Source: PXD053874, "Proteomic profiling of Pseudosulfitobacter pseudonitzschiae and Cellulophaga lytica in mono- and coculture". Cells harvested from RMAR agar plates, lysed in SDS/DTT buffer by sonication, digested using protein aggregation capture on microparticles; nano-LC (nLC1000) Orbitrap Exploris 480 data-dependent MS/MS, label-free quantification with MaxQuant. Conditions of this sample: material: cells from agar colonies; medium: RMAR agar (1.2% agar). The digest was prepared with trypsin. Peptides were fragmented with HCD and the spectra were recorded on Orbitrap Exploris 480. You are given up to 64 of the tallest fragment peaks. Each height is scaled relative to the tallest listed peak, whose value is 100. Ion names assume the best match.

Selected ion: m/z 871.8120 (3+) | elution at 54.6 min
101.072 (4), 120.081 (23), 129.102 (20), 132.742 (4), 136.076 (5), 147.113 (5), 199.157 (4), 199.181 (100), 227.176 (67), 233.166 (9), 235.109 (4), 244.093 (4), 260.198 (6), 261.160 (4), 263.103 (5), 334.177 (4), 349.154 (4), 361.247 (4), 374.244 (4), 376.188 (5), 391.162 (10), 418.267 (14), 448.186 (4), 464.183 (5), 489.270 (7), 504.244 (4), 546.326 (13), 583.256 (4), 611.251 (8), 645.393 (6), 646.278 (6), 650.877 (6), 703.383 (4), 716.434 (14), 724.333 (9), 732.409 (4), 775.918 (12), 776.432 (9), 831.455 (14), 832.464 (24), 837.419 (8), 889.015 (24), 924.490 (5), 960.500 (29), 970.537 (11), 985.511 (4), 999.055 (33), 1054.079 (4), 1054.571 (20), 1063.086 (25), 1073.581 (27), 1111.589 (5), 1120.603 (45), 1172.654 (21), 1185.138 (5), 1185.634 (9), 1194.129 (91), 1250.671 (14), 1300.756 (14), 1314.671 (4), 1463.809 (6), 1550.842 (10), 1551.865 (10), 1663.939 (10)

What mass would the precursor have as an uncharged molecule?
It is 2612.414 Da, since (m/z − 1.00728) × 3 gives that value.

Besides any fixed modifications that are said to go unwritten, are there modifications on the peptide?
No, nothing to report.

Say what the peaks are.
| m/z | ion |
|---|---|
| 147.113 | y1 +K |
| 260.198 | y2 +I |
| 361.247 | y3 +T |
| 418.267 | y4 +G |
| 546.326 | y5 +Q |
| 645.393 | y6 +V |
| 716.434 | y7 +A |
| 831.455 | y8 +D |
| 960.500 | y9 +E |
| 1073.581 | y10 +I |
| 1172.654 | y11 +V |
| 1300.756 | y12 +K |
| 650.877 | y12++ |
| 1463.809 | y13 +Y |
| 732.409 | y13++ |
| 1550.842 | y14 +S |
| 775.918 | y14++ |
| 1663.939 | y15 +L |
| 832.464 | y15++ |
| 889.015 | y16++ +I |
| 970.537 | y17++ +Y |
| 999.055 | y18++ +G |
| 1063.086 | y19++ +Q |
| 1120.603 | y20++ +D |
| 1194.129 | y21++ +F |
| 1250.671 | y22++ +L |
| 227.176 | b2 +IL |
| 374.244 | b3 +F |
| 489.270 | b4 +D |
| 837.419 | b7 +QGY |
| 129.102 | y1-H2O |
| 1054.079 | y19-H2O++ |
| 1054.571 | y19-NH3++ |
| 1111.589 | y20-H2O++ |
| 1185.138 | y21-H2O++ |
| 1185.634 | y21-NH3++ |
| 199.181 | a2 |
| 233.166 | internal LF-CO |
| 235.109 | internal FD-CO |
| 244.093 | internal DQ |
| 261.160 | internal LF |
| 263.103 | internal FD |
| 334.177 | internal GYI |
| 349.154 | internal QGY |
| 376.188 | internal LFD |
| 391.162 | internal FDQ |
| 448.186 | internal FDQG |
| 504.244 | internal LFDQ |
| 101.072 | immonium Q |
| 120.081 | immonium F |
| 136.076 | immonium Y |

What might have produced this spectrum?
ILFDQGYILSYKVIEDAVQGTIK
Reliability: 99%

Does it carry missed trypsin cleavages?
It contains 1, located after K12.

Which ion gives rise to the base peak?
The peak at m/z 199.181 is a2: the first 2 residues (IL), charge 1+, minus CO.

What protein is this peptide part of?
Small ribosomal subunit protein uS8 (rpsH, F0RF06, Cellulophaga lytica), residues 38 to 60.